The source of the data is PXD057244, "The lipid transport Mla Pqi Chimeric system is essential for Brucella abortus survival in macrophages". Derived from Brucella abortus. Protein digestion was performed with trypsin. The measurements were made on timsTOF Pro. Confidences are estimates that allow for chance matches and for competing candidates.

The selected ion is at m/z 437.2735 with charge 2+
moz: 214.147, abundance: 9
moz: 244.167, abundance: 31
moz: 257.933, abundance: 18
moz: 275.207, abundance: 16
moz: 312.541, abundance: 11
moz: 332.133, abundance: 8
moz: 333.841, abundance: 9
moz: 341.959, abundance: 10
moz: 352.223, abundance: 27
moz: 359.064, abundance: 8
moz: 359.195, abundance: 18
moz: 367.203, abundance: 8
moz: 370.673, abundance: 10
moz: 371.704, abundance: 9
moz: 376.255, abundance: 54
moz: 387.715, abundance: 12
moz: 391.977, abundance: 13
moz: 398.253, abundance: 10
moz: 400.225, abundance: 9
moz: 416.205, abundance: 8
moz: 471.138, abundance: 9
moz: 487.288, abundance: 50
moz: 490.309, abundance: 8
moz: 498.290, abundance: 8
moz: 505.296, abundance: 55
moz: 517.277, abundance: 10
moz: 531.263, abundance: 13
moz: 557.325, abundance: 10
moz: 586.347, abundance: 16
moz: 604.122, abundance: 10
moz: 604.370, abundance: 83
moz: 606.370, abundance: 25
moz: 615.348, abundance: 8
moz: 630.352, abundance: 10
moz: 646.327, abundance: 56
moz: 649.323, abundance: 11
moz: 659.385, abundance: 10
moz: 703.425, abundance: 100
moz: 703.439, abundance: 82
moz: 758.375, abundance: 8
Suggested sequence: AVVVETKK [0.99]
Mods: none
Chemical formula: C39H72N10O12
Theoretical neutral mass: 872.5331 Da
Matched intensity: 46%
Bond coverage: 5 of 7
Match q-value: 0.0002
From protein: Translation initiation factor IF-2 (infB, Q57AA0)
Observed mass: 872.532 Da
Order taken from the database: A1-V2
Marked peaks: y2 (275.207); y6++ (352.223); internal ETK (359.195); y3 (376.255); y4-H2O (487.288); b5 (498.290); y4 (505.296); y5-H2O (586.347); y5 (604.370); y6 (703.439)